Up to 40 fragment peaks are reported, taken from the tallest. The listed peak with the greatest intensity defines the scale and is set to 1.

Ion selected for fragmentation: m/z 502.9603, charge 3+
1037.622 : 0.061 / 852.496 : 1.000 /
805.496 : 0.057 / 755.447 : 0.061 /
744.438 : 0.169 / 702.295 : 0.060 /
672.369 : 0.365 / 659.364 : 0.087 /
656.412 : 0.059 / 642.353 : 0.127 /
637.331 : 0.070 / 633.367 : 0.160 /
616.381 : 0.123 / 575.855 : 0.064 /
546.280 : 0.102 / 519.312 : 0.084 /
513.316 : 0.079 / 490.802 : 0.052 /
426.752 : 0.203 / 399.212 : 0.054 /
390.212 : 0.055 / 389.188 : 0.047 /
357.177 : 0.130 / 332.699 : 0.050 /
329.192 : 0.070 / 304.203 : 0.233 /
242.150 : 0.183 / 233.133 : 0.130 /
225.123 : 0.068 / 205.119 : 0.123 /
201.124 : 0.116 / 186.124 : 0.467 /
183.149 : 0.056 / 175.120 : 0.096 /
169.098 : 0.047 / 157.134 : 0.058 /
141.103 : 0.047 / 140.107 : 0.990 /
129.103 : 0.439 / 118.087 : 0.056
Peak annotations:
- 175.120: y1
- 225.123: b2-NH3
- 242.150: b2
- 329.192: y3
- 357.177: b3
- 426.752: y7++
- 490.802: y8++
- 513.316: y4
- 519.312: y9++
- 575.855: y10++
- 633.367: y11++
- 642.353: y5
- 755.447: y6
- 852.496: y7
- 1037.622: y9
Peptide: GK(prop)DIGKPIEK(prop)GPR
ID confidence: highly likely
Modified residues: propionylation on K2 and propionylation on K10 | Chemical formula: C67H115N19O20 | Error: +1.7 ppm | Bond coverage: 10 of 12 | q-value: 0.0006 | Precursor neutral mass: 1505.859 Da | Residues whose order the peaks leave open: G1-K2, G11-P12

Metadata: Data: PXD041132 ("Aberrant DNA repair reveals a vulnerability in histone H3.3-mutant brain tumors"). Taxonomy: Homo sapiens. Sample details: strain: U2OS; material: cells (histone gel bands from total extract). The enzyme used for digestion was trypsin. MS instrument: Q Exactive HF | fragmentation: HCD.